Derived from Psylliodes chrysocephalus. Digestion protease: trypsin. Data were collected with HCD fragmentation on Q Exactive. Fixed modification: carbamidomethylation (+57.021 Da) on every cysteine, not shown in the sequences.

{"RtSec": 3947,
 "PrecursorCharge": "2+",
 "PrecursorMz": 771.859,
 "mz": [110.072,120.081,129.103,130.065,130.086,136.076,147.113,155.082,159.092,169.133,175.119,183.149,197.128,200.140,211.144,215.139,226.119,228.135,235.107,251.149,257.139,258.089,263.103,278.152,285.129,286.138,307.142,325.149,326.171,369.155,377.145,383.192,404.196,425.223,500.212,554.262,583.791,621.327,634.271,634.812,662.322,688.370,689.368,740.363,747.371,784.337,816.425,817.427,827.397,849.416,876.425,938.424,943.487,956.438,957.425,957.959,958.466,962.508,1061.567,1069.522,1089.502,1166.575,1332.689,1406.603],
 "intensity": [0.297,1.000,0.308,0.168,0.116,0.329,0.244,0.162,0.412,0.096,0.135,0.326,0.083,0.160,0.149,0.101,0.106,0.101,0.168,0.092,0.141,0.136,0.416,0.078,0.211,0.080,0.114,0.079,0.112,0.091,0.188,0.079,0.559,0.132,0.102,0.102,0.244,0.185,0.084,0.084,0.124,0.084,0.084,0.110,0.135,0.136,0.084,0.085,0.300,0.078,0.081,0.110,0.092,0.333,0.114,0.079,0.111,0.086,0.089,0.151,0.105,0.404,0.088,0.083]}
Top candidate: FDNPLESSVEFMK - almost certain, 99%
PTMs: none
Matched intensity: 40%
Backbone bonds with an ion: 10 of 12
Protein match: EF-hand domain-containing protein (PSYICH_LOCUS15127, A0A9P0D7R5)
Location: 126-138
Neutral mass: 1541.703 Da
Peak labels: 120.08: imm. F | 129.10: y1-18 | 130.09: y1-17 | 147.11: y1 | 235.11: a2 | 263.10: b2 | 278.15: y2 | 377.15: b3 | 425.22: y3 | 554.26: y4 | 583.79: y10^2 | 740.36: y6 | 827.40: y7 | 938.42: y8-18 | 956.44: y8 | 1069.52: y9 | 1166.58: y10